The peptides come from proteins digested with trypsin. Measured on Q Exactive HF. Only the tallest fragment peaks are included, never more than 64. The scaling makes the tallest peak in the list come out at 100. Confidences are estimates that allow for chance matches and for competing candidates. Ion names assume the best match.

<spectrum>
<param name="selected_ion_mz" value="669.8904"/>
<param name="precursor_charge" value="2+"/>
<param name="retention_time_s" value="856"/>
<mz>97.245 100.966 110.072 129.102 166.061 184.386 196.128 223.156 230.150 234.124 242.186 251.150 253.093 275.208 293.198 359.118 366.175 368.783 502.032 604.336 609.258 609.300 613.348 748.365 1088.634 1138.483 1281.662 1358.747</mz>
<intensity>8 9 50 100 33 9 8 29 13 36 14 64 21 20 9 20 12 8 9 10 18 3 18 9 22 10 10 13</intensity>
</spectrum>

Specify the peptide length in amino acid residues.
Its length is 11 residues.

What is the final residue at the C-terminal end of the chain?
K, that is, lysine.

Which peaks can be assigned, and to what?
275.208 y2 +KK | 1088.634 y9 | 613.348 y10 2+ +H | 251.150 b2 +LH | 366.175 b3 +D | 609.258 b5 +NE | 129.102 y1-H2O | 604.336 y10-H2O 2+ | 223.156 a2 | 230.150 internal TK | 242.186 internal KL | 253.093 internal HD | 359.118 internal DNE | 110.072 immonium H

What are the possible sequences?
LHDNEITKLKK
Chance of being right: 0.99